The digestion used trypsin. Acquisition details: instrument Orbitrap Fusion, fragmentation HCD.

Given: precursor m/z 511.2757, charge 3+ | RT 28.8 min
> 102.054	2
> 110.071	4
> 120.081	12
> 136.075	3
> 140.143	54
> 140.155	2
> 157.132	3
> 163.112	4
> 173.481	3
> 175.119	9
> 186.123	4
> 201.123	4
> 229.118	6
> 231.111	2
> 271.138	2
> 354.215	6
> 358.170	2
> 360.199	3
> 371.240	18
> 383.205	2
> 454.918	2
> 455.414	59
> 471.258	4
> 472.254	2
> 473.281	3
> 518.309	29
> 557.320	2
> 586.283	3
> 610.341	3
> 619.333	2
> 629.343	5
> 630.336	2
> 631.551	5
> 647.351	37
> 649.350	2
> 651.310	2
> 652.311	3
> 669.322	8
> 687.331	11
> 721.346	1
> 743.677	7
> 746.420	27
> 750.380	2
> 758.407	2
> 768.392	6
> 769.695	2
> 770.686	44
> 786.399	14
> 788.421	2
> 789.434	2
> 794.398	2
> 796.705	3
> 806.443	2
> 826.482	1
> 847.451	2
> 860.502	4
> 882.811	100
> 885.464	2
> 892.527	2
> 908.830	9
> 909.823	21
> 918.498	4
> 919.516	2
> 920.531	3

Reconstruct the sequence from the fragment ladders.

With a charge of 3+, the precursor at m/z 511.2757 amounts to 1530.805 Da as a neutral molecule.

y series, C-terminal residue first, counted from water plus a proton (19.018):
y1 175.119: +156.101 = R
y3 371.240: +196.121 = a gap, perhaps P + V
y4 518.309: +147.069 = F
y5 647.351: +129.042 = E
y6 746.420: +99.069 = V
Whole peptide (MH+) minus the last y ion: 785.39 = a gap of unknown composition

b series read N-terminus first; origin at a proton (1.007):
b? 358.170: +357.163 = a gap of unknown composition
b? 471.258: +113.088 = L/I
b? 586.283: +115.025 = D
b? 687.331: +101.048 = T
b? 786.399: +99.068 = V
b? 885.464: +99.065 = V

Putting the steps together: (357.163 Da)LDTVVEF(196.121 Da)R. This is not a full sequence. L stands for leucine or isoleucine, which have the same mass.

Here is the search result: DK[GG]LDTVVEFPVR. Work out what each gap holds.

Gap 357.163 -> DK[GG] (357.165)
Gap 196.121 -> PV (196.121)
The peptide's calculated mass is 1530.804 Da.

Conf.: 99%
Peaks accounted for:
ion	m/z
imm. E	102.054
imm. F	120.081
y1	175.119
y3++	186.123
y3-NH3	354.215
b2	358.170
y3	371.240
b3	471.258
y4	518.309
b4	586.283
y5-H2O	629.343
y5	647.351
b5-H2O	669.322
b5	687.331
y6	746.420
a6	758.407
b6-H2O	768.392
b6	786.399
b7	885.464